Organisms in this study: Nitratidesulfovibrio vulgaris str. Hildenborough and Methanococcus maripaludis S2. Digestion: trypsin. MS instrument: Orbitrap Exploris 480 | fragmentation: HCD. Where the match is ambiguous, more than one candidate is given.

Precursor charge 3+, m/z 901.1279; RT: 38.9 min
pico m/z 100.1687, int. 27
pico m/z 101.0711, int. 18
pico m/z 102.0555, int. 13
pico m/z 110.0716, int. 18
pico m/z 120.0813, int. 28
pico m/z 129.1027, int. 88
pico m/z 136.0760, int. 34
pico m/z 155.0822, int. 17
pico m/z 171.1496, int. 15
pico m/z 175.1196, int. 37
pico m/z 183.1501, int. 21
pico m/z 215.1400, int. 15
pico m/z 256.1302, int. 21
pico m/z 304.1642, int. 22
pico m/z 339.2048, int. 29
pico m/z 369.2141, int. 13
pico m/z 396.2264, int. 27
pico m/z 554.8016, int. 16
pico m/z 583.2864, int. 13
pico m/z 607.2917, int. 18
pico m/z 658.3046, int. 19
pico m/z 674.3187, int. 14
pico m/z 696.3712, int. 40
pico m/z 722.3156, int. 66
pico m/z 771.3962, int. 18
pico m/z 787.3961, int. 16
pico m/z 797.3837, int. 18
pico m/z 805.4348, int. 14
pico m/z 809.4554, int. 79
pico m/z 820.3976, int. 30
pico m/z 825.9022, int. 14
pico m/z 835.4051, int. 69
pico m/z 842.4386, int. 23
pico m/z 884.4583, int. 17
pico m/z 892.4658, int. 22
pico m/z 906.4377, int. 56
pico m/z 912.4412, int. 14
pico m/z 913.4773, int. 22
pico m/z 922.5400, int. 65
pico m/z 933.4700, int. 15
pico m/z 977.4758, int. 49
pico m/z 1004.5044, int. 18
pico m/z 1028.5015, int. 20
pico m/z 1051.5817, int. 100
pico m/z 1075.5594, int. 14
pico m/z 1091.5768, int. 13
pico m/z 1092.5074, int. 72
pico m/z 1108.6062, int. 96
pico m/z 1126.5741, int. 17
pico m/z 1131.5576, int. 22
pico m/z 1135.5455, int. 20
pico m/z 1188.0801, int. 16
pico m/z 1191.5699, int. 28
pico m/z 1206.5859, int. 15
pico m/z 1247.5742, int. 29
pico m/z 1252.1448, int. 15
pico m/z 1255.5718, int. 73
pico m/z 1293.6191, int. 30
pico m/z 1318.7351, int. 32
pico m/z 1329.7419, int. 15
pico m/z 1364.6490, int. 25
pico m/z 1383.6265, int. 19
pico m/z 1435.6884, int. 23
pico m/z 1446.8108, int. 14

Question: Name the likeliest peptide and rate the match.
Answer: ERAPELLLEGPLQYDAAIDM[Oxidation]DVAR, 99%

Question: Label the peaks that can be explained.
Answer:
| m/z | ion |
|---|---|
| 101.0711 | immonium Q |
| 102.0555 | a1 |
| 136.0760 | immonium Y |
| 155.0822 | int GP |
| 175.1196 | y1 |
| 339.2048 | int PLQ |
| 396.2264 | b7-H2O++ |
| 554.8016 | b10++ |
| 583.2864 | b5 |
| 607.2917 | y5 |
| 696.3712 | b6 |
| 722.3156 | y6 |
| 797.3837 | y14++ |
| 805.4348 | b14++ |
| 809.4554 | b7 |
| 825.9022 | y15++ |
| 835.4051 | y7 |
| 842.4386 | y8-CH4SO |
| 906.4377 | y8 |
| 913.4773 | y9-CH4SO |
| 922.5400 | b8 |
| 977.4758 | y9 |
| 1028.5015 | y10-CH4SO |
| 1051.5817 | b9 |
| 1091.5768 | b10-NH3 |
| 1092.5074 | y10 |
| 1108.6062 | b10 |
| 1191.5699 | y11-CH4SO |
| 1255.5718 | y11 |
| 1318.7351 | b12 |
| 1383.6265 | y12 |
| 1446.8108 | b13 |

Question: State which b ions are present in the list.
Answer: b5, b6, b7, b8, b9, b10, b12, b13 and b14.

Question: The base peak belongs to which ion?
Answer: m/z 1051.5817, ion b9, the first 9 residues (ERAPELLLE), charge 1+.